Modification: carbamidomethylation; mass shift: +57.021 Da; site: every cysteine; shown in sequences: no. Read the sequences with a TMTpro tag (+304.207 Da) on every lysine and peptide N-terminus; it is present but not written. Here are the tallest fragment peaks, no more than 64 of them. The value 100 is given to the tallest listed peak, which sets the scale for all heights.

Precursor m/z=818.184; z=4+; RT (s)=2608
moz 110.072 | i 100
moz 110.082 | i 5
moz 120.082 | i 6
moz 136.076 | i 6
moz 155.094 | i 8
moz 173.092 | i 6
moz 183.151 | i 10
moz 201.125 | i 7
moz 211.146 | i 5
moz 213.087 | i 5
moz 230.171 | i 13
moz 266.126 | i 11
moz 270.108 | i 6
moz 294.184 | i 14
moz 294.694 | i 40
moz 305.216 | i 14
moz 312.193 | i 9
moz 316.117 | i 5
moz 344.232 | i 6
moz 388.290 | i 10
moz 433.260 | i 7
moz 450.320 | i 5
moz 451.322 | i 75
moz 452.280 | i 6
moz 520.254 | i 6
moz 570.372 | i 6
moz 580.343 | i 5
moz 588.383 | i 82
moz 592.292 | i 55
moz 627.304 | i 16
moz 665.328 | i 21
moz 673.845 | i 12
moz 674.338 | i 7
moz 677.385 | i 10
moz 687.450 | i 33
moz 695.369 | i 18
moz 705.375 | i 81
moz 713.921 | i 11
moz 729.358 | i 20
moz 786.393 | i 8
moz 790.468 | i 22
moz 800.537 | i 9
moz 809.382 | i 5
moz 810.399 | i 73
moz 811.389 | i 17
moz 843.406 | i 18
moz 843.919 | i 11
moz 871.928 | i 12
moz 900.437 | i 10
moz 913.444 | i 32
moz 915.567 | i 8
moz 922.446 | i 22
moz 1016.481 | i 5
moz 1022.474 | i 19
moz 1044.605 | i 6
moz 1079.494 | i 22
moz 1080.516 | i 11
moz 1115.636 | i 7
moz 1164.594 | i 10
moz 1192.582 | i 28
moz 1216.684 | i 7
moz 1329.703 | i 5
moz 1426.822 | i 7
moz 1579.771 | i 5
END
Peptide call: FQDDPDGLHQLDGTPLTAEDIVHK (firm, 99%)
Modified residues: only the fixed ones; Elemental formula: C132[13C]14H227N33[15N]4O47; Calculated monoisotopic mass: 3268.6861 Da; Cleavages seen: 20 of 23; Organism: Mus musculus
Peak labels:
y(1) +K 451.32
y(2) +H 588.38
y(2)^2+ 294.69
y(3) +V 687.45
y(3)^2+ 344.23
y(4) +I 800.54
y(5) +D 915.57
y(6) +E 1044.61
y(7) +A 1115.64
y(8) +T 1216.68
y(10) +PL 1426.82
y(10)^2+ 713.92
b(1) +F 452.28
b(2) +Q 580.34
b(3) +D 695.37
b(4) +D 810.40
b(6) +PD 1022.47
b(7) +G 1079.49
b(8) +L 1192.58
b(9)^2+ +H 665.33
b(10)^2+ +Q 729.36
b(12)^2+ +LD 843.41
b(13)^2+ +G 871.93
b(14)^2+ +T 922.45
y(2)-18 570.37
b(14)-18^2+ 913.44
a(8) 1164.59
int(TA) 173.09
int(PL-28) 183.15
int(PL) 211.15
int(DP) 213.09
int(HQ) 266.13
int(PDG) 270.11
int(TPL-18) 294.18
int(TPL) 312.19
int(AED) 316.12
int(PDGLH) 520.25
int(PLTAED) 627.30
imm H 110.07
imm F 120.08
intact tag 305.22

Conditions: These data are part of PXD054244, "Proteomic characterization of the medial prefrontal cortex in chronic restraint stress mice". The biological material was derived from Mus musculus. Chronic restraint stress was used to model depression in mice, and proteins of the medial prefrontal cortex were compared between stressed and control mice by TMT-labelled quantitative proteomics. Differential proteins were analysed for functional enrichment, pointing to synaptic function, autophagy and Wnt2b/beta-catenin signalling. The sample was digested using trypsin. MS instrument: Orbitrap Fusion Lumos.